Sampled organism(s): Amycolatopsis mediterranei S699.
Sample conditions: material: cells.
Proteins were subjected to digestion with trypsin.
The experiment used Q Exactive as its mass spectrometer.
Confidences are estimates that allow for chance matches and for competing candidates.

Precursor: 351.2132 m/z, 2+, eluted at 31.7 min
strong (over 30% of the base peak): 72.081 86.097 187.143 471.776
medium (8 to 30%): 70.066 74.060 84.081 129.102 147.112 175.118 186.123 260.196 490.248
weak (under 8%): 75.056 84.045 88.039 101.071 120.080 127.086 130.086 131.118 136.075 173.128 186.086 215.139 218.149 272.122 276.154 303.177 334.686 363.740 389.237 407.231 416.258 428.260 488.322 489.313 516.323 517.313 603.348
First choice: VDGVLAK
Certainty: 0.80
Observed mass: 700.412 Da
Marked peaks: 86.097 L/I immonium; 72.081 V immonium; 129.102 y(1)-H2O; 147.112 y(1); 84.081 K-NH3 immonium; 130.086 y(1)-NH3; 218.149 y(2); 88.039 D immonium; 272.122 b(3)